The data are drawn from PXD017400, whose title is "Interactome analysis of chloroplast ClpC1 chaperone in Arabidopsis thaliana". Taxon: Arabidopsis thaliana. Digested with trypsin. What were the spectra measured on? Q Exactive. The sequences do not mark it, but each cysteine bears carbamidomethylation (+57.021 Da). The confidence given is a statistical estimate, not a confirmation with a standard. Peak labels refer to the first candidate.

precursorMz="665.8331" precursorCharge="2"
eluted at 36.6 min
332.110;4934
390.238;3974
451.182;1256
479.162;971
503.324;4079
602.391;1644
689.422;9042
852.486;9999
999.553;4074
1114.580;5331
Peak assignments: {"y4": 390.24, "y5": 503.32, "y6": 602.39, "y7": 689.42, "y8": 852.49, "y9": 999.55, "y10": 1114.58, "b3": 332.11}
Likeliest peptide: DTDFYSVLGVSK
Assignment confidence: 99%
Monoisotopic mass: 1329.6452 Da
Precursor error: +4.8 ppm
Intensity explained: 95%
Cleavages seen: 7 of 11
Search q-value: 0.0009
Peptide ends: one end was not made by the enzyme